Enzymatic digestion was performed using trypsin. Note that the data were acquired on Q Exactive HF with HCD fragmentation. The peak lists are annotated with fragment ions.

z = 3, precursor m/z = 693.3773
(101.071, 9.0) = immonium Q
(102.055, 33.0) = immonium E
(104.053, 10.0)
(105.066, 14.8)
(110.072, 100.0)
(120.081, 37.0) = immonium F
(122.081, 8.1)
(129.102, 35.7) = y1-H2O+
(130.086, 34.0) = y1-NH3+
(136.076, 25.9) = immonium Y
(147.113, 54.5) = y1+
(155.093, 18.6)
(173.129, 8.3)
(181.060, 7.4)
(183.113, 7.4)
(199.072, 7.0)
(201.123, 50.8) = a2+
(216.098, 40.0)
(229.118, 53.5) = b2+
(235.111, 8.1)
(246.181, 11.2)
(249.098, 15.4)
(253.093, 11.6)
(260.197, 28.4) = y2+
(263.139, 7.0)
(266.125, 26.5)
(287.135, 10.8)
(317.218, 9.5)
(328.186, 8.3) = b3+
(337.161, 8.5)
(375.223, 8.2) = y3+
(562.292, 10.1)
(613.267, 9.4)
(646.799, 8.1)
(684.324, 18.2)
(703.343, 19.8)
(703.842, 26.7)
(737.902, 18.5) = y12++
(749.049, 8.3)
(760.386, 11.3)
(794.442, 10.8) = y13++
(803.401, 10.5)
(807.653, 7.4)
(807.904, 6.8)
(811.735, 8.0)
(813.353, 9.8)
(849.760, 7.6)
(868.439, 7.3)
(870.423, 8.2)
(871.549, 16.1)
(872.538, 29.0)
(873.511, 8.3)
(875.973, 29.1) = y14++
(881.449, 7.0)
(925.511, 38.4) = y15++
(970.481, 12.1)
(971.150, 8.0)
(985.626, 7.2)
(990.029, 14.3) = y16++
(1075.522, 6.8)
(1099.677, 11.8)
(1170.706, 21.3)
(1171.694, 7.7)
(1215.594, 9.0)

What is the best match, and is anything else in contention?
VEVYLPRFTVEQEIDLK
Probability correct: 99%

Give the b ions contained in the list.
b2 and b3.

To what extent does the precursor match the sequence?
A theoretical m/z of 693.3771 puts the error at +0.2 ppm.

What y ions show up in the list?
y1, y2, y3, y12, y13, y14, y15 and y16.